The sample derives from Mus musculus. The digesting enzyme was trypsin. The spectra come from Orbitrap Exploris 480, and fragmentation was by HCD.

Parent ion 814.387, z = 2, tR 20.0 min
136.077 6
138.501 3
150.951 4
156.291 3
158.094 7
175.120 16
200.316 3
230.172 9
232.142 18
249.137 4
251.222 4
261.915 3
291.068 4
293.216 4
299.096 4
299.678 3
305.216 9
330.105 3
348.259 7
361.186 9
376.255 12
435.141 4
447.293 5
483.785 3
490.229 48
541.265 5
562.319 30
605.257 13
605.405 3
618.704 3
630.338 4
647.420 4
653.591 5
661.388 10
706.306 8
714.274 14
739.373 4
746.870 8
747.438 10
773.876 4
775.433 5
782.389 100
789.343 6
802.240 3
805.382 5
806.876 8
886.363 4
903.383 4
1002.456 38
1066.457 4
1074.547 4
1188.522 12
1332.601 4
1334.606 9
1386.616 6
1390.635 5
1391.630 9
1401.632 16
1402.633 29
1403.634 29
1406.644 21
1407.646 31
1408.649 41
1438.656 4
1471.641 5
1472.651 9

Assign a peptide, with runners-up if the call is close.
1. (+304.21)-AADVNM(+15.99)TDEEGR: 99%

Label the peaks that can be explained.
{"y1-NH3": 158.094, "y1": 175.120, "y2": 232.142, "cleaved tag": 305.216, "a1": 348.259, "y3": 361.186, "b1": 376.255, "b2": 447.293, "y4": 490.229, "b3": 562.319, "y5": 605.257, "b4": 661.388, "y6": 706.306, "a5": 747.438, "b5": 775.433, "prec-CH4SO^2": 782.389, "y7-CH4SO": 789.343, "prec-H2O^2": 805.382, "y8-CH4SO": 903.383, "y9-CH4SO": 1002.456, "y9": 1066.457, "b8-CH4SO": 1074.547, "y11-CH4SO": 1188.522}

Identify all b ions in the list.
b1, b2, b3, b4 and b5.

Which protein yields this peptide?
Acyl-CoA-binding domain-containing protein 6 (Acbd6, Q9D061), residues 182 to 193.